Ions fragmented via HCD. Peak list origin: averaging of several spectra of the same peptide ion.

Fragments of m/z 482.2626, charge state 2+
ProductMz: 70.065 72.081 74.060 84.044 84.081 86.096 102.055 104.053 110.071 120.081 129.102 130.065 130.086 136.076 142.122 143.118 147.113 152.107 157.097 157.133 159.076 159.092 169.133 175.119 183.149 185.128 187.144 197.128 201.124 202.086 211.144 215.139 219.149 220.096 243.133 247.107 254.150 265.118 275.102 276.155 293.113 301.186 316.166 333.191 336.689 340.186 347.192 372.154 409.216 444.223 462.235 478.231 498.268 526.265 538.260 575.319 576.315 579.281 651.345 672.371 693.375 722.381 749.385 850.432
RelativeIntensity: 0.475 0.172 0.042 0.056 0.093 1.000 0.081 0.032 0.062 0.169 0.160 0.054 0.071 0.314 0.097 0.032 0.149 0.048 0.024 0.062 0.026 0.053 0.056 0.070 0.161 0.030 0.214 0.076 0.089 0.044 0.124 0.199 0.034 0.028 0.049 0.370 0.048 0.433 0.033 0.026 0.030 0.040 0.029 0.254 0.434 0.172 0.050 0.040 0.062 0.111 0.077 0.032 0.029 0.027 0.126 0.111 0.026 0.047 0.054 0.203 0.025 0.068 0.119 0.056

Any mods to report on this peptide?
Modifications to report: none.

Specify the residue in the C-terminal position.
K, that is, lysine.

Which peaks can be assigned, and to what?
mz,ion
147.113,y1
276.155,y2
347.192,y3
478.231,y4
579.281,y5
749.385,y7
850.432,y8
215.139,b2
129.102,y1-H2O
130.086,y1-NH3
197.128,b2-H2O
254.150,b3-H2O
187.144,a2
74.060,imm T
84.044,imm E-H2O
84.081,imm K-NH3
86.096,imm L/I
102.055,imm E
104.053,imm M

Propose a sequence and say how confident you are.
LTGLTMAEK (confident, 99%)

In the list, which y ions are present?
y1, y2, y3, y4, y5, y7 and y8.